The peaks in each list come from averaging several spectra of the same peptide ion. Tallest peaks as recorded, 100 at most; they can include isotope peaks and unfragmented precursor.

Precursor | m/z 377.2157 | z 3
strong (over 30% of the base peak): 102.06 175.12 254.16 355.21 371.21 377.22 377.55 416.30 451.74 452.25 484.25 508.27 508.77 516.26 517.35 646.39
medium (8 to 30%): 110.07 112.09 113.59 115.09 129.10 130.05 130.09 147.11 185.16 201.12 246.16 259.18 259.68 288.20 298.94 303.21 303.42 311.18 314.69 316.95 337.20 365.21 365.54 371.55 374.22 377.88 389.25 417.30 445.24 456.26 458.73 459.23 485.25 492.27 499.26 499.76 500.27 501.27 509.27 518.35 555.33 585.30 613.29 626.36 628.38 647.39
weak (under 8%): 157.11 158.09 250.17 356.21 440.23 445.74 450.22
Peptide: RPTEETLRK
Confidence: 99%
Modified residues: none
Formula: C47H84N16O16
Theoretical neutral mass: 1128.6251 Da
Matched intensity: 57%
Bonds covered: 7 of 8
Matched peaks: {"147.11": "y1", "303.21": "y2", "416.30": "y3", "517.35": "y4", "259.18": "y4++", "646.39": "y5", "254.16": "b2", "355.21": "b3", "484.25": "b4", "613.29": "b5", "492.27": "b8++", "129.10": "y1-H2O", "130.09": "y1-NH3", "250.17": "y4-H2O++", "628.38": "y5-H2O", "314.69": "y5-H2O++", "337.20": "b3-H2O", "456.26": "a4", "585.30": "a5", "371.21": "parent-H2O+++", "377.22": "parent+++", "102.06": "imm(E)", "112.09": "imm(R-NH3)", "259.68": "y4++ isotope", "356.21": "b3 isotope", "371.55": "parent-H2O+++ isotope", "377.55": "parent+++ isotope", "377.88": "parent+++ 2nd isotope", "417.30": "y3 isotope", "485.25": "b4 isotope", "518.35": "y4 isotope", "647.39": "y5 isotope"}

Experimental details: Taxon: Escherichia coli. Fragment ions were generated by HCD.